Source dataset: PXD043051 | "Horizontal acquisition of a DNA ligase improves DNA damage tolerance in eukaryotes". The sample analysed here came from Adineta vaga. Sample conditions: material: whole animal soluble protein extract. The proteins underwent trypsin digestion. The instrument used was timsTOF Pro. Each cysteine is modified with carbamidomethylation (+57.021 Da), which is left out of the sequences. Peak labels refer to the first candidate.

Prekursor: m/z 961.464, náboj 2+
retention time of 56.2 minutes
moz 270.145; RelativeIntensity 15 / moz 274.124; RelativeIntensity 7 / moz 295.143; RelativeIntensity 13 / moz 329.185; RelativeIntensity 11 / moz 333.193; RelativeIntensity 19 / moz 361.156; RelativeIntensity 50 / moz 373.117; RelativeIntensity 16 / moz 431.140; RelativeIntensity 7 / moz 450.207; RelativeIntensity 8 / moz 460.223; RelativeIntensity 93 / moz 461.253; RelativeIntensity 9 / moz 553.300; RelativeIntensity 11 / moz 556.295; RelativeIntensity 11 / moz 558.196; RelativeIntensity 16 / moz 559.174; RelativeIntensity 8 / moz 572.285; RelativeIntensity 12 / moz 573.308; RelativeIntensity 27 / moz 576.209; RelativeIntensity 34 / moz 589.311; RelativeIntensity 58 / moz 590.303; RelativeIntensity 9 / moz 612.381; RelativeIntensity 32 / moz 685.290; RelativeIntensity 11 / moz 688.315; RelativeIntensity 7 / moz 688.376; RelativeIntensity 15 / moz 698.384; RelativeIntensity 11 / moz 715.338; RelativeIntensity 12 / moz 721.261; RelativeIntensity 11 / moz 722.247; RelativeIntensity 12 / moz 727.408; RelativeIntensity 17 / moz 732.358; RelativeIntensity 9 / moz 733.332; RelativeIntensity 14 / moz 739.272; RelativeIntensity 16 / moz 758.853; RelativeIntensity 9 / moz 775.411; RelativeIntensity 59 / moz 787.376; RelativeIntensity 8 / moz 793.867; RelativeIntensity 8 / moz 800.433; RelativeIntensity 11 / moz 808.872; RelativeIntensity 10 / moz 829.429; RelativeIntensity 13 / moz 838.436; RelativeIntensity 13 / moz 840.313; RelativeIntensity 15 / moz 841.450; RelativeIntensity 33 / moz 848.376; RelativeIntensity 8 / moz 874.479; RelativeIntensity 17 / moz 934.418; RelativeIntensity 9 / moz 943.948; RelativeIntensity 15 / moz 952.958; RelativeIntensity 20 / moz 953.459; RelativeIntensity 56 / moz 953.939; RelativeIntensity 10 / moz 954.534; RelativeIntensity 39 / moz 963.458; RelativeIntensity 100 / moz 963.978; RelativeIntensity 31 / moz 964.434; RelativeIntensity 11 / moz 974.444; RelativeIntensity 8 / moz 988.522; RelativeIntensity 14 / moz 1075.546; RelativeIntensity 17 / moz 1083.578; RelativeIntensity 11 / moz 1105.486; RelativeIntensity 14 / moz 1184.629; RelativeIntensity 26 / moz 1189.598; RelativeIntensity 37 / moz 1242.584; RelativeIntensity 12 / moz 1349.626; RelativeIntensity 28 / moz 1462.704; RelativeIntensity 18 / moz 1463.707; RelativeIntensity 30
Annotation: 333.193 -> y2 | 461.253 -> y3 | 589.311 -> y4 | 688.376 -> y5 | 775.411 -> y6 | 874.479 -> y7 | 988.522 -> y8 | 1075.546 -> y9 | 1189.598 -> y10 | 1349.626 -> y11 | 1462.704 -> y12 | 361.156 -> b3 | 460.223 -> b4 | 573.308 -> b5 | 733.332 -> b6 | 934.418 -> b8 | 572.285 -> y4-NH3 | 829.429 -> y14-NH3^2+ | 715.338 -> b6-H2O | 952.958 -> p-NH3^2+ | 274.124 -> internal-CL | 1463.707 -> y12 isotope
Matches:
* SCLVLCNSNVSVQQWK | 0.99
Modified residues: only the fixed ones
Molecular formula: C81H132N24O26S2
Calculated monoisotopic mass: 1920.9186 Da
Bond coverage: 12 of 15
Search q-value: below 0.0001
Precursor neutral mass: 1920.913 Da
Order not fixed by the main ion series: S1-L3, W15-K16
Another precursor seems to contribute: ETCNAYTELNDPLVQR, charge 2, m/z 961.95; its peaks: 576.209 -> b5 | 612.381 -> y5 | 727.408 -> y6 | 739.272 -> b6 | 841.450 -> y7 | 954.534 -> y8 | 1083.578 -> y9 | 1184.629 -> y10